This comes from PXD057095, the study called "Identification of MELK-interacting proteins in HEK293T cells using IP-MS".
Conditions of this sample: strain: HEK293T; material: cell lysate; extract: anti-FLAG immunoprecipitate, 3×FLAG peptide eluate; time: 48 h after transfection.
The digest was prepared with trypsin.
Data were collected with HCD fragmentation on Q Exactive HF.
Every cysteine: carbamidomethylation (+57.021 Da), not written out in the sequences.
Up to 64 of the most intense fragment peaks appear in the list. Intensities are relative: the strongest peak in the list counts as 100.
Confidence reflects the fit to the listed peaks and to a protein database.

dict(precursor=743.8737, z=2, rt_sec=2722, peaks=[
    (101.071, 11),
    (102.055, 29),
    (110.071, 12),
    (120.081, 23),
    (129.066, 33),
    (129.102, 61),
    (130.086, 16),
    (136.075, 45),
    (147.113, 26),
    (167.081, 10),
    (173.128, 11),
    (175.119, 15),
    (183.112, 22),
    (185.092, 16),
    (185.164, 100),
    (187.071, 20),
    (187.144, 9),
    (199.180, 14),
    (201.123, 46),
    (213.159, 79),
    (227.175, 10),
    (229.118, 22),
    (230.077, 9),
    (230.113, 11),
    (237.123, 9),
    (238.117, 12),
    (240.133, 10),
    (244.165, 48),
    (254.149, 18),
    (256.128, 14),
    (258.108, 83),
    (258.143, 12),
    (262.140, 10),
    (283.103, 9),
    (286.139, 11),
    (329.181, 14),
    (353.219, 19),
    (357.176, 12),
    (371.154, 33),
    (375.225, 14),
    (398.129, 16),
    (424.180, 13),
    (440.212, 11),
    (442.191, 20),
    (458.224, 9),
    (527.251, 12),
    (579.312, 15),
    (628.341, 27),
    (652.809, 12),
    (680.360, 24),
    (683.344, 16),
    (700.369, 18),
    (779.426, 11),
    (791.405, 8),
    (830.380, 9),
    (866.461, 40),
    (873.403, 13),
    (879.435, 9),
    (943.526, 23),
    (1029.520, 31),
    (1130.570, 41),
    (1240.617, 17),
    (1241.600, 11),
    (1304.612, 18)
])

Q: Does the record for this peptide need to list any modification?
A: No, nothing to report.

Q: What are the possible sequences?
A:
1. AGEVTYSVTGFLDK [99%]

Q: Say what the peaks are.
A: 101.071 a2, 102.055 imm. E, 120.081 imm. F, 129.066 b2, 129.102 y1-H2O, 130.086 y1-NH3, 136.075 imm. Y, 147.113 y1, 230.113 a3, 240.133 int(VTG-H2O), 258.108 b3, 258.143 int(VTG), 262.140 y2, 286.139 int(GEV), 329.181 a4, 357.176 b4, 375.225 y3, 440.212 b5-H2O, 458.224 b5, 579.312 y5, 680.360 y6, 779.426 y7, 866.461 y8, 1029.520 y9, 1130.570 y10

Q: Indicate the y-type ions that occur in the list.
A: y1, y2, y3, y5, y6, y7, y8, y9 and y10.

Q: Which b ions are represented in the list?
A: b2, b3, b4 and b5.

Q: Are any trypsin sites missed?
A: No site was missed.